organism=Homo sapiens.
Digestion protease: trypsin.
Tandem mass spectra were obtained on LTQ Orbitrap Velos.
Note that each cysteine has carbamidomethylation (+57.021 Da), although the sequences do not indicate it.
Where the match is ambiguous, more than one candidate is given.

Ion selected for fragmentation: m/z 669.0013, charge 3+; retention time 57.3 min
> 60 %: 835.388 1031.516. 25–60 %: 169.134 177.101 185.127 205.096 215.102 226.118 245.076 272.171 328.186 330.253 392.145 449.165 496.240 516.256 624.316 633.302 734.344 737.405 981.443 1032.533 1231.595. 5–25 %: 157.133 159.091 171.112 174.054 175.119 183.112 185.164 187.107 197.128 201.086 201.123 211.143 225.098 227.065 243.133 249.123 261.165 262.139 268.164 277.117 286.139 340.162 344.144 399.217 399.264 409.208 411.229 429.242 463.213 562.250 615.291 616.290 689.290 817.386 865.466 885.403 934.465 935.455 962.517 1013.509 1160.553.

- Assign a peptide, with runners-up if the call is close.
  LGFEDVIAEPVTTHSFDK
Match confidence: 99%
Lower-ranked matches: none found

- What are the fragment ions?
  1031.516 y9, 835.388 y7, 633.302 y5, 516.256 y9^2, 496.240 y4, 1231.595 y11, 392.145 internal-FED, 734.344 y6, 328.186 internal-DVI, 449.165 internal-GFED, 344.144 internal-EDV, 171.112 b2, 1160.553 y10, 1013.509 y9-H2O, 409.208 y3, 934.465 y8, 262.139 y2, 562.250 b5, 817.386 y7-H2O, 615.291 y5-H2O, 340.162 internal-TTH

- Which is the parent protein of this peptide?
  Caveolin-2 (CAV2, P51636), residues 51 to 68.